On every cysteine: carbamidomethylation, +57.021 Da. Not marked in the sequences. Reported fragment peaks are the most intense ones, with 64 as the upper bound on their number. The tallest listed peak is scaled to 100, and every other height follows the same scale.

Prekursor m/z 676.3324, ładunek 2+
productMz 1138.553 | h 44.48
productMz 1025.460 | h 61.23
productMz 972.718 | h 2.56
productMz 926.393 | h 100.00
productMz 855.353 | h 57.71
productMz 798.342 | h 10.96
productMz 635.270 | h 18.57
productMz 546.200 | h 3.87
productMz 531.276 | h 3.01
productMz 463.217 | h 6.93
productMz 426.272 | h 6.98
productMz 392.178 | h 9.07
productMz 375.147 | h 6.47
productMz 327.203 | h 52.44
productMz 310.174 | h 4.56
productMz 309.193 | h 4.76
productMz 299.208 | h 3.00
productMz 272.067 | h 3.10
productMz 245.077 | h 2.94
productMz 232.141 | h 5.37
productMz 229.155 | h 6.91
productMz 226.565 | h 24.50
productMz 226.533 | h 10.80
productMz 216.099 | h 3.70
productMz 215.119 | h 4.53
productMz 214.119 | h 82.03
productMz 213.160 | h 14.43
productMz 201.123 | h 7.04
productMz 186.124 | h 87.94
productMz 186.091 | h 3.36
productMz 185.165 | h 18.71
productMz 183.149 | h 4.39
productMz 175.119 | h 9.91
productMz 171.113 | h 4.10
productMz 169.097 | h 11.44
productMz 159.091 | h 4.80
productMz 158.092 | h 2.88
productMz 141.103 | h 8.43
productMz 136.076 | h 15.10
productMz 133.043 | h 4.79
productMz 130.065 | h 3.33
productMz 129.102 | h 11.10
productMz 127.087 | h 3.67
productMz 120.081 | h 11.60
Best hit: NVLVAGYGWCGR (prob. 99%)
Modified residues: only the fixed ones; Elemental formula: C60H90N18O16S; Calculated mass: 1350.6503 Da; Precursor error: -0.0 ppm; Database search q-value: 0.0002; Protein match: Adenosylhomocysteinase (CBS1_00885, A0ABX5QPY3); Protein positions: 203-214; Species: Fervidobacterium changbaicum; Measured neutral mass: 1350.650 Da
Peak labels: imm(C(cam)) at 133.043, imm(Y) at 136.076, y(1)-NH3 at 158.092, imm(W) at 159.091, internal VA at 171.113, y(1) at 175.119, internal VL-CO at 185.165, a(2) at 186.124, internal VL at 213.160, b(2) at 214.119, y(2) at 232.141, a(3) at 299.208, b(3)-H2O at 309.193, b(3)-NH3 at 310.174, b(3) at 327.203, y(3)-NH3 at 375.147, y(3) at 392.178, b(4) at 426.272, y(5) at 635.270, y(6) at 798.342, y(7) at 855.353, y(8) at 926.393, y(9) at 1025.460, y(10) at 1138.553

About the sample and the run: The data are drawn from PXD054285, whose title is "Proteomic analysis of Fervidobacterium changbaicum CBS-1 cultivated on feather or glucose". Sample: Fervidobacterium changbaicum. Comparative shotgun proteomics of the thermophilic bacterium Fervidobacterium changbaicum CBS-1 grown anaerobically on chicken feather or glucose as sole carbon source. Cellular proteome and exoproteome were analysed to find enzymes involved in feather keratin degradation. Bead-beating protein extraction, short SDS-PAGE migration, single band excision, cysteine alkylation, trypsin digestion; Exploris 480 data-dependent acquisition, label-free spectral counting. Sample details: strain: CBS-1; genome: CP026721. Protein digestion was performed with trypsin. MS instrument: Orbitrap Exploris 480.